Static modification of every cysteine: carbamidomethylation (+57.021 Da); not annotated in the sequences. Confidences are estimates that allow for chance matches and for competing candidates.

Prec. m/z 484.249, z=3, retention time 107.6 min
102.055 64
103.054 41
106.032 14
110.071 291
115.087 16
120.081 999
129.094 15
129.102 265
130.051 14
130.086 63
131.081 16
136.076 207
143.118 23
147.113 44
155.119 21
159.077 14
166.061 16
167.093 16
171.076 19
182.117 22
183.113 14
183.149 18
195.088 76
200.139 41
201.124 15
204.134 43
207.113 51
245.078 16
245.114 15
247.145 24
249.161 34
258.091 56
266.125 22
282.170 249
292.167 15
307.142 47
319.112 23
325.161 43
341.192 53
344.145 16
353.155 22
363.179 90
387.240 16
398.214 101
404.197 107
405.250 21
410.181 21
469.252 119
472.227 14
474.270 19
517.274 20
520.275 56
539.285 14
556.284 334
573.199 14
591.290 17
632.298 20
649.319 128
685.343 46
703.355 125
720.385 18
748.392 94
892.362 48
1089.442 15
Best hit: KYIDEVFSAGHGK
Probability: 0.99
PTMs: none; Chemical formula: C66H99N17O20; Calculated monoisotopic mass: 1449.7252 Da; Bond coverage: 11 of 12
Identified fragments:
102.055 64 E immonium
103.054 41 ?
106.032 14 ?
110.071 291 H immonium
115.087 16 ?
120.081 999 F immonium
129.094 15 ?
129.102 265 y1-18
130.051 14 ?
130.086 63 y1-17
131.081 16 int(SA-28)
136.076 207 Y immonium
143.118 23 ?
147.113 44 y1
155.119 21 ?
159.077 14 int(SA)
166.061 16 ?
167.093 16 int(GH-28)
171.076 19 ?
182.117 22 ?
183.113 14 ?
183.149 18 ?
195.088 76 int(GH)
200.139 41 ?
201.124 15 ?
204.134 43 y2
207.113 51 ?
245.078 16 int(DE)
245.114 15 ?
247.145 24 int(VF)
249.161 34 ?
258.091 56 ?
266.125 22 int(AGH)
282.170 249 ?
292.167 15 b2
307.142 47 ?
319.112 23 ?
325.161 43 b5^2
341.192 53 y3
344.145 16 int(DEV)
353.155 22 int(SAGH)
363.179 90 ?
387.240 16 b3-18
398.214 101 y4
404.197 107 ?
405.250 21 b3
410.181 21 ?
469.252 119 y5
472.227 14 ?
474.270 19 ?
517.274 20 ?
520.275 56 b4
539.285 14 ?
556.284 334 y6
573.199 14 ?
591.290 17 ?
632.298 20 b5-17
649.319 128 b5
685.343 46 y7-18
703.355 125 y7
720.385 18 ?
748.392 94 b6
892.362 48 ?
1089.442 15 ?

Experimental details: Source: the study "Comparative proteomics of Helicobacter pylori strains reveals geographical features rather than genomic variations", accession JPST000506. The study profiles the whole proteomes of 7 Helicobacter pylori strains by LC-MS/MS. It searches the data against a non-redundant tryptic peptide database built from 52 sequenced H. pylori genomes, so that strains without a sequenced genome can also be analysed. Strains are clustered by proteome profile and compared with genome-based clustering, and phosphorylation sites are identified. Sample conditions: organism: Helicobacter pylori. Protein digestion was performed with trypsin.